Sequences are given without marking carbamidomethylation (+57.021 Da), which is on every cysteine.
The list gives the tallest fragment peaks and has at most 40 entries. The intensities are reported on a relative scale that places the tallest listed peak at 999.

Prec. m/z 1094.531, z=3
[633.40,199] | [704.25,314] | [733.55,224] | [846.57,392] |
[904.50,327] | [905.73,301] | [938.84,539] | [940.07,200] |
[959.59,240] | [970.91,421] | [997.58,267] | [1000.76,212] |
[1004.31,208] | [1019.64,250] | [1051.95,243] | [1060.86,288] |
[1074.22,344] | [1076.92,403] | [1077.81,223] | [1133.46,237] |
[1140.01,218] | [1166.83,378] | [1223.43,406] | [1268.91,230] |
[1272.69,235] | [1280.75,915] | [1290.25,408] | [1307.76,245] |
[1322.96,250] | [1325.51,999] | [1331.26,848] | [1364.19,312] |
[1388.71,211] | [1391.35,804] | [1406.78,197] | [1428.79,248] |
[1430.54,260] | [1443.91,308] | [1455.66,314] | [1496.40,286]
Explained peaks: 633.40 y5; 704.25 y6; 904.50 y8; 1406.78 y12; 1140.01 y21++; 938.84 b18++; 1133.46 b21++; 1325.51 b25++; 1455.66 b27++; 1280.75 b24-H2O++; 1388.71 y12-H2O or y26-H2O++
Top candidate: VFQIVDEDGSDSAIVDNALEFLSLAMEPEK
Confidence: about even

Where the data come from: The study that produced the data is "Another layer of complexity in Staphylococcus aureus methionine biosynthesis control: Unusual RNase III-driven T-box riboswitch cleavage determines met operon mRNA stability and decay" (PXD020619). Source organism: Staphylococcus aureus subsp. aureus str. Newman. Recorded for this sample: strain: Newman; material: cells; medium: chemically defined medium without methionine; treatment: methionine addition after methionine deprivation; dose: 10 mM methionine. Digested with trypsin. Fragments were measured at unit resolution, so match them within 0.5 m/z.